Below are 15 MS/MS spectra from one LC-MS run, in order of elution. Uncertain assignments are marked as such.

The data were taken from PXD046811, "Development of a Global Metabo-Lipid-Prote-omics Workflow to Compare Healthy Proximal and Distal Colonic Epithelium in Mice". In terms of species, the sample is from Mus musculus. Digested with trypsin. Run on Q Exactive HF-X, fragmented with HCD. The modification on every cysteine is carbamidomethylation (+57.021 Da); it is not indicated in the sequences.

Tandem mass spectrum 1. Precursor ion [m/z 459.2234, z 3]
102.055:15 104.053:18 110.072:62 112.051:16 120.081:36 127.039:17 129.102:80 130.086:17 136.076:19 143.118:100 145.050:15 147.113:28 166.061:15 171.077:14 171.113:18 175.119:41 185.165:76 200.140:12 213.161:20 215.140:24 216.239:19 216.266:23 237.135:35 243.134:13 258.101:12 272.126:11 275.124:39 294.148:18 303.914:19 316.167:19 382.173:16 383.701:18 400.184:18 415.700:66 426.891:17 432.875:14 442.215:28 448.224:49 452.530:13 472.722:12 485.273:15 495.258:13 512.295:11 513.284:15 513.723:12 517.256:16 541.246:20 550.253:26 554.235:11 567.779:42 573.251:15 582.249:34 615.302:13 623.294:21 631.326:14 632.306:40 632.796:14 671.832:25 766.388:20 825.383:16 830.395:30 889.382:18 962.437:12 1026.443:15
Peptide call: IVHHTSFEMM(ox)K
Posterior probability: 90%
Runners-up: IVHHTSFEM(ox)MK - 10%
The site of the modification is ambiguous.
Calculated mass: 1374.6424 Da | Mass error: +4.3 ppm | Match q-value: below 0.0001 | From protein: Sulfotransferase 1B1 (Sult1b1, Q9QWG7) | Taxon: Mus musculus
Labelled peaks under the best match: imm(E) = 102.055, imm(M) = 104.053, imm(H) = 110.072, imm(F) = 120.081, y1-H2O = 129.102, y1-NH3 = 130.086, y1 = 147.113, a2 = 185.165, b2 = 213.161, y2 = 294.148, y8++ = 513.723, y9-CH4SO++ = 550.253, y4 = 554.235, y9-H2O++ = 573.251, y9++ = 582.249, y7-CH4SO = 825.383, y7 = 889.382, y8-CH4SO = 962.437, y8 = 1026.443

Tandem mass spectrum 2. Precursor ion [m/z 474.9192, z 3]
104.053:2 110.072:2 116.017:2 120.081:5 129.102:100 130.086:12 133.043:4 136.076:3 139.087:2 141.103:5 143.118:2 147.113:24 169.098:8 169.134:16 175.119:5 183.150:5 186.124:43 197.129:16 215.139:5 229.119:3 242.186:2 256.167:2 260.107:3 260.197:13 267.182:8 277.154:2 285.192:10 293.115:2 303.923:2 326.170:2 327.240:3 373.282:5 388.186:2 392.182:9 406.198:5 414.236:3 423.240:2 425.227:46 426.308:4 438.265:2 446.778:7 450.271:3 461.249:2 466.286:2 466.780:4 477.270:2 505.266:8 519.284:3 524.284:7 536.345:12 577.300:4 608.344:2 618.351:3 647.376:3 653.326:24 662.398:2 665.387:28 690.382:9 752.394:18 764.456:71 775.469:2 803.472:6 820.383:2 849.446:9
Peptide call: KVVVCDNGTGFVK
Posterior probability: 90%
Calculated mass: 1421.7337 Da | Mass error: +1.5 ppm | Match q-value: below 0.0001
Labelled peaks: imm(F) = 120.081, y1-H2O = 129.102, y1-NH3 = 130.086, imm(C(cam)) = 133.043, y1 = 147.113, y3++ = 197.129, b3 = 327.240, b4 = 426.308, y4 = 450.271, y6 = 608.344, y8-NH3 = 820.383
Likely interfering peptide: GKVEYLLK, 2+, precursor 475.29. Ions: b2 = 186.124, y2 = 260.197, b3 = 285.192, y3 = 373.282, b4 = 414.236, y4 = 536.345, b5 = 577.300, y5 = 665.387, b6 = 690.382, y6 = 764.456, b7 = 803.472

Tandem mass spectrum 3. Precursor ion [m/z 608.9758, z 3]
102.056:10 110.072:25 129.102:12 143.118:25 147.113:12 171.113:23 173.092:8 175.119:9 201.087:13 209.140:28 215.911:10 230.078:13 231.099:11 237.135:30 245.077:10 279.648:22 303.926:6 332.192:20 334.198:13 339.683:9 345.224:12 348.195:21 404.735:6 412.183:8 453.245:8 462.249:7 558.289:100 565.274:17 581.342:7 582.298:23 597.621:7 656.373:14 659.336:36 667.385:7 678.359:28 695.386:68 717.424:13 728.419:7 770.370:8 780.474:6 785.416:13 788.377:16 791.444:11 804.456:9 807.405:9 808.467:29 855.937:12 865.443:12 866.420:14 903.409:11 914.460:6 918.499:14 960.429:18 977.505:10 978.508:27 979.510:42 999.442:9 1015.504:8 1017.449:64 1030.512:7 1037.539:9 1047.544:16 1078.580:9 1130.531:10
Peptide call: NPDRVLIGGDETPEGQK
Posterior probability: 99%
Calculated mass: 1823.9014 Da | Mass error: +2.3 ppm | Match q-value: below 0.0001 | From protein: UDP-glucose 6-dehydrogenase (Ugdh, O70475) | Taxon: Mus musculus
Labelled peaks: imm(E) = 102.056, y1-H2O = 129.102, int IG-CO = 143.118, y1 = 147.113, int IG = 171.113, int GGD = 230.078, int ET = 231.099, int DE = 245.077, y5++ = 279.648, y3 = 332.192, b6-NH3++ = 339.683, b6++ = 348.195, b7++ = 404.735, int PEGQ = 412.183, b9-NH3++ = 453.245, y5 = 558.289, b5-NH3 = 565.274, int PDRVL = 581.342, b5 = 582.298, y6 = 659.336, a6 = 667.385, b6-NH3 = 678.359, b6 = 695.386, y7-H2O = 770.370, a7 = 780.474, y7 = 788.377, b7-NH3 = 791.444, y15++ = 807.405, b7 = 808.467, y16++ = 855.937, y8 = 903.409, y9 = 960.429, y10-H2O = 999.442, y10 = 1017.449, b10 = 1037.539, y11 = 1130.531
Likely interfering peptide: AETEEGPDVLR, 2+, precursor 608.30. Ions: y1 = 175.119, b2 = 201.087, y6 = 656.373, y7 = 785.416, y8 = 914.460, y9 = 1015.504

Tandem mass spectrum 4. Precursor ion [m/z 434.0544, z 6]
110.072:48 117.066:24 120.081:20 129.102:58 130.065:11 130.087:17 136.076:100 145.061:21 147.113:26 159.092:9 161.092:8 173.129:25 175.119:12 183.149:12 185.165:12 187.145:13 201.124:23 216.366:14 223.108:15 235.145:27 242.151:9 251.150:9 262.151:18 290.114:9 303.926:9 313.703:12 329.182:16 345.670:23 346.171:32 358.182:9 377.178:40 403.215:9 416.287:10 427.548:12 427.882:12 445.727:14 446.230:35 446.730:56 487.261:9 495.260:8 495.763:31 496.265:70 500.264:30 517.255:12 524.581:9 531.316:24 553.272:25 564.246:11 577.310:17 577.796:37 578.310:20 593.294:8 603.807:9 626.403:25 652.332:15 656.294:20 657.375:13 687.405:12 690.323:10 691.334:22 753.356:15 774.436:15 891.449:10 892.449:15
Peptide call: TSNRPLM(ox)VIHHLDECPHSQALK
Posterior probability: 60%
Labelled peaks: imm(H) = 110.072, y1-H2O = 129.102, y1-NH3 = 130.087, y1 = 147.113, a2 = 161.092, y13+++ = 524.581, b6-NH3 = 652.332, y15++ = 892.449

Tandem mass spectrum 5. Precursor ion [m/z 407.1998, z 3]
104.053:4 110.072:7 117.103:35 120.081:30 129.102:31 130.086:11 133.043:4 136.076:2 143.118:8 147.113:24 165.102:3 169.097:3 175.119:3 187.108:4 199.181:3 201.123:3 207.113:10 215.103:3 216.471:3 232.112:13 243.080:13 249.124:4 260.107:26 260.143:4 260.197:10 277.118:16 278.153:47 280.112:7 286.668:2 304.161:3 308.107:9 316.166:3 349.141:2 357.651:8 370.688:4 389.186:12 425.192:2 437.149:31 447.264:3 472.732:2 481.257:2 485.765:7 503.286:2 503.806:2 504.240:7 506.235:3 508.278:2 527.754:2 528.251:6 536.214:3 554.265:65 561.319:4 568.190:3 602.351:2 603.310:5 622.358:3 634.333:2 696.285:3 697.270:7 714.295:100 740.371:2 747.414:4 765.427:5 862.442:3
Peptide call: FQGFHVAEER
Posterior probability: 90%
Calculated mass: 1218.5782 Da | Mass error: -0.5 ppm | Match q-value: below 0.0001 | From protein: 1-phosphatidylinositol 4,5-bisphosphate phosphodiesterase (Plcb4, Q91UZ1) | Taxon: Mus musculus
Labelled peaks: imm(H) = 110.072, imm(F) = 120.081, y1 = 175.119, y2 = 304.161, y6++ = 370.688, y8++ = 472.732, y4 = 504.240, y9-H2O++ = 527.754, y9-NH3++ = 528.251, y5 = 603.310, y6 = 740.371

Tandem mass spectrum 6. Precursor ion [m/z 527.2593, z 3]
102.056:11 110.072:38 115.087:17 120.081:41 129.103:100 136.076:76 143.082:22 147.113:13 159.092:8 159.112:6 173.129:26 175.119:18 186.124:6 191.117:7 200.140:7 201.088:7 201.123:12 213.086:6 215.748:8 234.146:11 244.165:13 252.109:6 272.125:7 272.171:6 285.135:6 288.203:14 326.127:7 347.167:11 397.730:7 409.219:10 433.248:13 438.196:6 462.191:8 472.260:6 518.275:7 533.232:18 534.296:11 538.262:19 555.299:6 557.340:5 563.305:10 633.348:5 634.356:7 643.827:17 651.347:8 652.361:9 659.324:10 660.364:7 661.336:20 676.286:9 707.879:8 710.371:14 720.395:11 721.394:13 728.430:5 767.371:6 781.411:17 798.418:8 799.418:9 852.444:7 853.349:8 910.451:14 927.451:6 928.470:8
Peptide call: SGNPDWTQHTALPR
Posterior probability: 90%
Calculated mass: 1578.7539 Da | Mass error: +1.4 ppm | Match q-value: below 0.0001 | From protein: ANKRD40 C-terminal like (Ankrd40cl, A0A286YDN8) | Taxon: Mus musculus
Labelled peaks: imm(H) = 110.072, imm(W) = 159.092, y1 = 175.119, y2 = 272.171, y9++ = 555.299, y5 = 557.340, y11++ = 661.336
Likely interfering peptide: AAEAFSELSK, 2+, precursor 526.77. Ions: b2 = 143.082, y1 = 147.113, y2 = 234.146, b3 = 272.125, y5 = 563.305, y6 = 710.371, y7 = 781.411, y8 = 910.451

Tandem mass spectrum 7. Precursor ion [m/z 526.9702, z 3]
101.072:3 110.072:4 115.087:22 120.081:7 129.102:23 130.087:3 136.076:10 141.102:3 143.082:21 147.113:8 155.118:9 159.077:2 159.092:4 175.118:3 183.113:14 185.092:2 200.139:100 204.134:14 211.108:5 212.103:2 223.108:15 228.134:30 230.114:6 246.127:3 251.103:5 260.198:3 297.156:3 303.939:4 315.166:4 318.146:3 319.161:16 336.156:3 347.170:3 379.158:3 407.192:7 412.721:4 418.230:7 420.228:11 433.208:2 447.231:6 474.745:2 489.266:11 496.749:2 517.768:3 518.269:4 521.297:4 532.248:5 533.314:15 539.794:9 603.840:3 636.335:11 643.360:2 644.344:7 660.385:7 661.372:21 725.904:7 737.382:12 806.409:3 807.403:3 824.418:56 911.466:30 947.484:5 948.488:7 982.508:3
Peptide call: KMLKPAFIFDGRR
Posterior probability: 90%
Calculated mass: 1577.8864 Da | Mass error: +1.5 ppm | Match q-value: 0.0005 | From protein: UDP-glucose 6-dehydrogenase (Ugdh, O70475) | Taxon: Mus musculus
Labelled peaks: imm(F) = 120.081, y1 = 175.118, y7-NH3++ = 447.231, precursor-NH3+++ = 521.297, y9++ = 539.794, y10++ = 603.840, y11++ = 660.385, y12++ = 725.904
Likely interfering peptide: NLSTFAVDGK, 2+, precursor 526.28. Ions: y1 = 147.113, y2 = 204.134, b2 = 228.134, b3 = 315.166, y3 = 319.161, y4 = 418.230, y5 = 489.266, y6 = 636.335, y7 = 737.382, y8 = 824.418

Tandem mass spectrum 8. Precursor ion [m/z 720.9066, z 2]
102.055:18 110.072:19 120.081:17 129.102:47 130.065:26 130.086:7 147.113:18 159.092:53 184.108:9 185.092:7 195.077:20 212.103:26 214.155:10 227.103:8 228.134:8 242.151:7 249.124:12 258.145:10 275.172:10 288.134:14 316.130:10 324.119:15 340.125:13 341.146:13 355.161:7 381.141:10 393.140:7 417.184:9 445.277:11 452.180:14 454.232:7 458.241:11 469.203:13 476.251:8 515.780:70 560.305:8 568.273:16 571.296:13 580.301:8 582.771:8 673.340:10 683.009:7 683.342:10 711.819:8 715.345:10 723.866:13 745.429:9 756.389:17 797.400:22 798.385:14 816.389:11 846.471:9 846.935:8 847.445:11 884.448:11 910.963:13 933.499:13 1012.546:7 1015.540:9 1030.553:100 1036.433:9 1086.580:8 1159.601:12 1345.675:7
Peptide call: QLLAEQENIIAAK
Posterior probability: 90%
Calculated mass: 1439.7984 Da | Mass error: +0.2 ppm | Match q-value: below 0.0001 | From protein: Guanylate-binding protein 2 (Gbp2, Q9Z0E6) | Taxon: Mus musculus
Labelled peaks: imm(E) = 102.055, y1-H2O = 129.102, y1-NH3 = 130.086, y1 = 147.113, a2 = 214.155, b2 = 242.151, y9 = 1015.540, y10 = 1086.580
Likely interfering peptide: NPEGAVFTWEPSTGKDAVQK, 3+, precursor 721.02. Ions: b2 = 212.103, y2 = 275.172, b3 = 341.146, y4 = 445.277, b5 = 469.203, y5 = 560.305, b6 = 568.273, b7 = 715.345, b8 = 816.389, y8 = 846.471, y9 = 933.499, y10 = 1030.553, y11 = 1159.601, y12 = 1345.675

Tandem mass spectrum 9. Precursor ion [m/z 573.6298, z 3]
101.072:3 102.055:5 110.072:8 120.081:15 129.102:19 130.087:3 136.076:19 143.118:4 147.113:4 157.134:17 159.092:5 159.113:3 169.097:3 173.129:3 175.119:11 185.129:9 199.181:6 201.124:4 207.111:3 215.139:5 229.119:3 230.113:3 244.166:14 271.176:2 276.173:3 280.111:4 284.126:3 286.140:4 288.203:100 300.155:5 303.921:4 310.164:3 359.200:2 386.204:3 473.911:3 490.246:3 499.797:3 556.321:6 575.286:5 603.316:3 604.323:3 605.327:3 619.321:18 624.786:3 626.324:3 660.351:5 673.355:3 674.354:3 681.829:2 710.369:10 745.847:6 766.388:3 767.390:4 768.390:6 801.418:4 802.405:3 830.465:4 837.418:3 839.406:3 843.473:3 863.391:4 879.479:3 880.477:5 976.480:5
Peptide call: ALDPAFKIEDPYSPR
Posterior probability: 99%
Calculated mass: 1717.8675 Da | Mass error: +0.0 ppm | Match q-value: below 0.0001 | From protein: Laminin subunit beta-1 (Lamb1, P02469) | Taxon: Mus musculus
Labelled peaks: imm(E) = 102.055, imm(F) = 120.081, imm(Y) = 136.076, a2 = 157.134, y1 = 175.119, b2 = 185.129, int DPA = 284.126, b3 = 300.155, y5++ = 310.164, y5 = 619.321, y10++ = 626.324, y12++ = 710.369, y7 = 863.391, y8 = 976.480

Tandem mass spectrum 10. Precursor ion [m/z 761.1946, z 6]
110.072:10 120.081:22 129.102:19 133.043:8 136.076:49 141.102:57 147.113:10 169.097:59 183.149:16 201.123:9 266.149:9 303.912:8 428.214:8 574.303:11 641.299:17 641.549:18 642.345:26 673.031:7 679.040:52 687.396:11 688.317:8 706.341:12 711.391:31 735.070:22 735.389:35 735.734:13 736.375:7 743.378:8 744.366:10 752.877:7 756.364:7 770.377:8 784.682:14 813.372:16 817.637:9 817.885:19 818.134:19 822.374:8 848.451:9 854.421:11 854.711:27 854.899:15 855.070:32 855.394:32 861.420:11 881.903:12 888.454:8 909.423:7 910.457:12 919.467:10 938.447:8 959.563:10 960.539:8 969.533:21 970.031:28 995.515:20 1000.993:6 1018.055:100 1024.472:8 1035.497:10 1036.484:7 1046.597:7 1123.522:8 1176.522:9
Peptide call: KVVSCLSTCIFPDKTTYPIDETMIHNGPPHSSNFGYSYAK
Posterior probability: 90%
Calculated mass: 4561.1392 Da | Mass error: -3.4 ppm | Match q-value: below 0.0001 | From protein: GDP-L-fucose synthase (Gfus, P23591) | Taxon: Mus musculus
Labelled peaks: imm(H) = 110.072, imm(F) = 120.081, y1-H2O = 129.102, imm(C(cam)) = 133.043, imm(Y) = 136.076, y1 = 147.113, y2-NH3 = 201.123, b5 = 574.303, b6 = 687.396, int PDKTTY = 706.341, y14++ = 756.364, y21+++ = 784.682, y15++ = 813.372, y22+++ = 822.374, y16++ = 881.903, b16-H2O++ = 910.457, b16++ = 919.467, y17++ = 938.447, b17++ = 1000.993, b9 = 1035.497, y9 = 1036.484, y10 = 1123.522, y21++ = 1176.522

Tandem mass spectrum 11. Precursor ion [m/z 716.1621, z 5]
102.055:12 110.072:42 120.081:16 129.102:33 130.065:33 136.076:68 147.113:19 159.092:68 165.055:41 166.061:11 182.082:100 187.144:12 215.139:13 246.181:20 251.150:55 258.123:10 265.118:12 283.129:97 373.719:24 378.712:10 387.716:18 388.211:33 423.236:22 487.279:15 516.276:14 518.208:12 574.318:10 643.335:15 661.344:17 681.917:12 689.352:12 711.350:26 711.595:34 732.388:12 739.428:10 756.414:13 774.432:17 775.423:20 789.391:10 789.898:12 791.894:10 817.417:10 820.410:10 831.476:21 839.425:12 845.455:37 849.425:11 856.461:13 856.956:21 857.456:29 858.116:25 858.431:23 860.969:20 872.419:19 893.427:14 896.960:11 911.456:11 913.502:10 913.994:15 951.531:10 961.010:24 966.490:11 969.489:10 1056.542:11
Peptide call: LHHVSSLAWLDEHTLVTTSHDASVKEWTITY
Posterior probability: 90%
Calculated mass: 3575.7685 Da | Mass error: +1.6 ppm | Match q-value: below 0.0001 | From protein: WD repeat-containing protein 1 (Wdr1, O88342) | Taxon: Mus musculus
Labelled peaks: imm(E) = 102.055, imm(H) = 110.072, imm(Y) = 136.076, imm(W) = 159.092, y1 = 182.082, int TL-CO = 187.144, int TL = 215.139, b2 = 251.150, int AW = 258.123, y2-H2O = 265.118, y2 = 283.129, b7-H2O++ = 378.712, b7++ = 387.716, b3 = 388.211, b8++ = 423.236, b4 = 487.279, b9++ = 516.276, b5 = 574.318, b6-H2O = 643.335, b6 = 661.344, b7-H2O = 756.414, b7 = 774.432, b8 = 845.455, y22+++ = 849.425, y23+++ = 911.456

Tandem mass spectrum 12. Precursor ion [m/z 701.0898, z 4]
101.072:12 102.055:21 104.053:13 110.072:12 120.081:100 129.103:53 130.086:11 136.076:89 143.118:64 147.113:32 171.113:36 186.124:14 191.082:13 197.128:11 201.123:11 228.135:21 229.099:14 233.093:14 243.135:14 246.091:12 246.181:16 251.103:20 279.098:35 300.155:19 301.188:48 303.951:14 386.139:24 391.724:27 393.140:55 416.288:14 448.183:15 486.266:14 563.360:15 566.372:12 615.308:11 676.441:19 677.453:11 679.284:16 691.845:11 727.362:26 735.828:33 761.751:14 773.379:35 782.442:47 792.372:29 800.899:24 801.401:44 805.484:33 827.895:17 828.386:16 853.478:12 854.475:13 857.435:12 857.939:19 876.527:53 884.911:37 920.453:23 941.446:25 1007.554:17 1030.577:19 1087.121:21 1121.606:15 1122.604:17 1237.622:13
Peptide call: YSQKYHDFGCALLANLFASEGQPGK
Posterior probability: 99%
Calculated mass: 2800.3279 Da | Mass error: +0.8 ppm | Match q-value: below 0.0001
Labelled peaks: imm(Q) = 101.072, imm(E) = 102.055, imm(H) = 110.072, imm(F) = 120.081, y1-H2O = 129.103, y1-NH3 = 130.086, imm(Y) = 136.076, y1 = 147.113, y2-H2O = 186.124, b2-H2O = 233.093, b2 = 251.103, y3 = 301.188, y5 = 486.266, y6 = 615.308, b11++ = 679.284, b12++ = 735.828, y8 = 773.379, b13++ = 792.372, b14++ = 827.895, y17-H2O++ = 857.939, b15++ = 884.911, y9 = 920.453, b16++ = 941.446

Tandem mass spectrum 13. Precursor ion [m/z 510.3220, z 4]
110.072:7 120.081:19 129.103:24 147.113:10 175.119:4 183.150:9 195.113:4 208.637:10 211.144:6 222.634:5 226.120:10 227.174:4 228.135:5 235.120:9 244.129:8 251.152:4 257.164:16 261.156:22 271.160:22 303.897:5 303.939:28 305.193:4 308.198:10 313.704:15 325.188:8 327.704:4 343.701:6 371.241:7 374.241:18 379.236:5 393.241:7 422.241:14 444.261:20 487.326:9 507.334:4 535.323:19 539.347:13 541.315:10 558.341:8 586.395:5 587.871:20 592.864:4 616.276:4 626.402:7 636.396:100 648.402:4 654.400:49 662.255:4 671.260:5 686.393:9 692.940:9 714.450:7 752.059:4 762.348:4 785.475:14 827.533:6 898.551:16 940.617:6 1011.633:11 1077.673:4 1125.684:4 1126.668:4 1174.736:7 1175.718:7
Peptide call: FKAPPILPPHLLQVILNK
Posterior probability: 99%
Calculated mass: 2037.2503 Da | Mass error: +4.2 ppm | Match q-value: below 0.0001 | From protein: 5'-AMP-activated protein kinase subunit beta-1 (Prkab1, Q9R078) | Taxon: Mus musculus
Labelled peaks: imm(H) = 110.072, imm(F) = 120.081, y1-H2O = 129.103, y1 = 147.113, int PI-CO = 183.150, int PP = 195.113, int PI = 211.144, b4++ = 222.634, int IL = 227.174, int QV = 228.135, int PH = 235.120, y2-NH3 = 244.129, int HL = 251.152, y2 = 261.156, b5++ = 271.160, int PPI = 308.198, b6++ = 327.704, y3 = 374.241, int APPI = 379.236, b4 = 444.261, y4 = 487.326, y9++ = 539.347, b5 = 541.315, int PPHLL = 558.341, y5 = 586.395, y10++ = 587.871, a6 = 626.402, y11++ = 636.396, b6 = 654.400, y12++ = 692.940, y6 = 714.450, y7 = 827.533, y8 = 940.617, y9 = 1077.673, y10 = 1174.736

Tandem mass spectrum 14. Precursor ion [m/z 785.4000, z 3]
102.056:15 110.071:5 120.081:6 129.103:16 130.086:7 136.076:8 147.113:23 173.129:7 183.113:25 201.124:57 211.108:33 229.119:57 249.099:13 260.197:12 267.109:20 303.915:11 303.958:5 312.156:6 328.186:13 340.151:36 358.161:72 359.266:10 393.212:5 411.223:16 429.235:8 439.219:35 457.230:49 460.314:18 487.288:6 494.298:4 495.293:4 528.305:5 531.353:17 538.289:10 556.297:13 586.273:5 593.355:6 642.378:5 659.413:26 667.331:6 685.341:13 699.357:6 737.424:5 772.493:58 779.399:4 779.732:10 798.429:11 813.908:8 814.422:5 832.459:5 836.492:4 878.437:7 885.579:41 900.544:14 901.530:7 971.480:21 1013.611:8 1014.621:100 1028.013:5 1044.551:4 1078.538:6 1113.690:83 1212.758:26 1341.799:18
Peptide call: EHFNYYSLDTALGHLVFSLK
Posterior probability: 90%
Calculated mass: 2353.1743 Da | Mass error: +1.7 ppm | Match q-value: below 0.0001 | From protein: Rap1 GTPase-activating protein 1 (Rap1gap, A2ALS5) | Taxon: Mus musculus
Labelled peaks: a1 = 102.056, imm(H) = 110.071, imm(F) = 120.081, y1-H2O = 129.103, y1-NH3 = 130.086, imm(Y) = 136.076, y1 = 147.113, b2-H2O = 249.099, y2 = 260.197, b2 = 267.109, y4 = 494.298, precursor-H2O+++ = 779.399, precursor-NH3+++ = 779.732, y15++ = 832.459, y8 = 900.544, y9 = 1013.611, y18++ = 1044.551
Likely interfering peptide: EVEVVEIIQATVIK, 2+, precursor 785.46. Ions: b2 = 229.119, b3 = 358.161, y3 = 359.266, b4 = 457.230, y4 = 460.314, y5 = 531.353, b5 = 556.297, y6 = 659.413, b6 = 685.341, y7 = 772.493, b7 = 798.429, y8 = 885.579, y9 = 1014.621, y10 = 1113.690, y11 = 1212.758, y12 = 1341.799

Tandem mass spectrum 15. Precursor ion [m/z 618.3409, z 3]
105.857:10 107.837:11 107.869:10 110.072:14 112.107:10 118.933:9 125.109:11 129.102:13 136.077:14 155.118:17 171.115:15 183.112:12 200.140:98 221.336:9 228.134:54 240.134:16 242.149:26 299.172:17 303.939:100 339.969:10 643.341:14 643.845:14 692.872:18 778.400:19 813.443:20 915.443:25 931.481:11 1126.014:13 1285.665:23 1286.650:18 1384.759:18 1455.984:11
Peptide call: NLAAVVTGLVHSWAWTK
Posterior probability: 90%
Calculated mass: 1851.9996 Da | Mass error: +0.7 ppm | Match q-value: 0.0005 | From protein: Malonate--CoA ligase ACSF3, mitochondrial (Acsf3, Q3URE1) | Taxon: Mus musculus
Labelled peaks: imm(H) = 110.072, y1-H2O = 129.102, int AV = 171.115, a2 = 200.140, b2 = 228.134, int AAV = 242.149, b3 = 299.172, y11++ = 643.341, y11++ isotope = 643.845, y12++ = 692.872, y6 = 778.400, y15++ = 813.443, y7 = 915.443, y11 = 1285.665, y12 = 1384.759